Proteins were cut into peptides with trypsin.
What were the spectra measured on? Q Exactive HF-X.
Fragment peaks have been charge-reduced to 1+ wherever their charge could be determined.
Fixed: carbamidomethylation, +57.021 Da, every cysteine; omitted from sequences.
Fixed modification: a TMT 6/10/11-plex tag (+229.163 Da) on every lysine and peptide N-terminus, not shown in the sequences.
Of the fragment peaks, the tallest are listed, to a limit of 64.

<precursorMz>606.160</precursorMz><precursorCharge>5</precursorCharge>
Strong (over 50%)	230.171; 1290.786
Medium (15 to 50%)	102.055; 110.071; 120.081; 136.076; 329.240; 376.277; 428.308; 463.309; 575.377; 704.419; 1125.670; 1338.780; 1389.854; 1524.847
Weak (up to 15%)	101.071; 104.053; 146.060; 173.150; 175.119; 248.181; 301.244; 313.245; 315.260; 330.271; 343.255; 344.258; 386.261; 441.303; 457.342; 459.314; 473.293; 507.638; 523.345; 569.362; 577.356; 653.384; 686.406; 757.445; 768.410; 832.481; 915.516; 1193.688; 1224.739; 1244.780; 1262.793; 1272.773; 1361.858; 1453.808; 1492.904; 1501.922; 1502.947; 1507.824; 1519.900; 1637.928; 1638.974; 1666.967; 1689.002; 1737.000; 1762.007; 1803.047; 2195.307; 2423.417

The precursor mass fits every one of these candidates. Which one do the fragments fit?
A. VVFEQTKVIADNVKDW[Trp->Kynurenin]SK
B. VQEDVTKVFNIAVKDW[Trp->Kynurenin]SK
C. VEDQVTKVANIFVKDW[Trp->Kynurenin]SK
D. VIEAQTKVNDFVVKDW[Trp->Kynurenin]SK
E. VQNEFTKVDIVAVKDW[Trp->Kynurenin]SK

Answer: A (VVFEQTKVIADNVKDW[Trp->Kynurenin]SK).

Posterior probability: 90%
Assigned peaks: 230.171 whole tag; 1290.786 b7; 428.308 b2; 575.377 b3; 120.081 immonium F; 376.277 y1; 1125.670 y5; 1524.847 y9; 704.419 b4; 1389.854 b8; 463.309 y2; 329.240 b1; 1338.780 y7; 102.055 immonium E; 1453.808 y8; 441.303 TK-H2O internal; 653.384 y3; 101.071 immonium Q; 1637.928 y10; 1262.793 a7; 1272.773 b7-H2O; 1507.824 y9-NH3; 768.410 y4; 301.244 a1; 832.481 b5; 1361.858 a8; 1737.000 y11; 1803.047 b12; 2195.307 y13; 1224.739 y6; 1689.002 b11; 459.314 TK internal; 686.406 b4-H2O; 1502.947 b9; 915.516 b6-H2O; 473.293 KD internal; 757.445 prec++++